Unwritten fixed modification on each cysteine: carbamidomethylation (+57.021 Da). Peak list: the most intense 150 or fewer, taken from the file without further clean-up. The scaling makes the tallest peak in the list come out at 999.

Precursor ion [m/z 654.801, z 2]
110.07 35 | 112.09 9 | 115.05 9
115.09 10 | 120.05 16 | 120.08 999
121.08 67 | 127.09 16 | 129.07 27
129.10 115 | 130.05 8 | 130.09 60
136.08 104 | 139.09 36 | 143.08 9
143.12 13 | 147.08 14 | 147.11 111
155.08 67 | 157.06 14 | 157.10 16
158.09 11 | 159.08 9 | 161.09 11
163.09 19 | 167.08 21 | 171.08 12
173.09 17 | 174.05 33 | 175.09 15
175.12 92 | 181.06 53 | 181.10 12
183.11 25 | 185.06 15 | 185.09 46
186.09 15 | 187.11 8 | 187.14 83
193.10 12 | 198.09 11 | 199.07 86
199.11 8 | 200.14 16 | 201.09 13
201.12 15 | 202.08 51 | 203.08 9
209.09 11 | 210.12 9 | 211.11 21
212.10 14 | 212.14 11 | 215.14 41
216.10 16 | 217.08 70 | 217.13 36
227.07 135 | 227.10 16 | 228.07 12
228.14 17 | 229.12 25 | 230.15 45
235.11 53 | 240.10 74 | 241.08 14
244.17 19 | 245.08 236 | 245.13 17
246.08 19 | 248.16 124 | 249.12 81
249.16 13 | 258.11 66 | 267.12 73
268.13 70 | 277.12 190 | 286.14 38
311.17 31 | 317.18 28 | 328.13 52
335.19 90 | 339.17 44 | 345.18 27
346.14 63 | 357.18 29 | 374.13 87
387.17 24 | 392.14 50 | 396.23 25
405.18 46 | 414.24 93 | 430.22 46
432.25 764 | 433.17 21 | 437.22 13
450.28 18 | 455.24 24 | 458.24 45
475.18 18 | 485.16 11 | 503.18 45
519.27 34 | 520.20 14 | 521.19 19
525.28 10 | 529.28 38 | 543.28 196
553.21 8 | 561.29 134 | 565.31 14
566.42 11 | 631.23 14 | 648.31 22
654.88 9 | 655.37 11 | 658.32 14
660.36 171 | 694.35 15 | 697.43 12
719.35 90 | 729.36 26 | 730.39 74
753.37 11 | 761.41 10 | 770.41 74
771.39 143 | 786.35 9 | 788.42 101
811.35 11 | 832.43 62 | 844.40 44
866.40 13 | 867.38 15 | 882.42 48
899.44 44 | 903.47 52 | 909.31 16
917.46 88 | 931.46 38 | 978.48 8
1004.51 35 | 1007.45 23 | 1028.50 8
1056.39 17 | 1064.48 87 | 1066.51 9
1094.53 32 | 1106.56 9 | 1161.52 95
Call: EDFEQVEPSTK (99%)
Modified residues: none; Theoretical neutral mass: 1307.5881 Da; Cleavages seen: 9 of 10; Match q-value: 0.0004
Explained peaks: 147.11 = y(1) | 248.16 = y(2) | 335.19 = y(3) | 432.25 = y(4) | 561.29 = y(5) | 660.36 = y(6) | 788.42 = y(7) | 917.46 = y(8) | 245.08 = b(2) | 392.14 = b(3) | 521.19 = b(4) | 129.10 = y(1)-H2O | 130.09 = y(1)-NH3 | 230.15 = y(2)-H2O | 317.18 = y(3)-H2O | 414.24 = y(4)-H2O | 543.28 = y(5)-H2O | 770.41 = y(7)-H2O | 771.39 = y(7)-NH3 | 899.44 = y(8)-H2O | 227.07 = b(2)-H2O | 374.13 = b(3)-H2O | 503.18 = b(4)-H2O | 217.08 = a(2) | 157.10 = internal-PS-CO | 167.08 = internal-PS-H2O | 185.09 = internal-PS | 200.14 = internal-QV-CO | 201.12 = internal-VE-CO | 211.11 = internal-VE-H2O | 228.14 = internal-QV | 229.12 = internal-VE | 240.10 = internal-EQ-H2O | 249.12 = internal-FE-CO | 258.11 = internal-EQ | 268.13 = internal-PST-H2O | 277.12 = internal-FE | 286.14 = internal-PST | 339.17 = internal-EQV-H2O | 357.18 = internal-EQV | 387.17 = internal-FEQ-H2O | 405.18 = internal-FEQ | 520.20 = internal-DFEQ | 120.08 = immonium F | 121.08 = immonium F+i | 228.07 = b(2)-H2O+i | 246.08 = b(2)+i | 249.16 = y(2)+i

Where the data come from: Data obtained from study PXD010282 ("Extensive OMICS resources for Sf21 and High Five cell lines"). Species in the dataset: Spodoptera frugiperda and Trichoplusia ni. Conditions of this sample: strain: Sf21; material: cells; extract: tryptic peptides, high pH reversed-phase prefractionated; method: MaxQuant Andromeda peak list, HCD FTMS. Proteolysis was carried out with trypsin. The software merged each recognised isotope cluster into one peak at charge 1.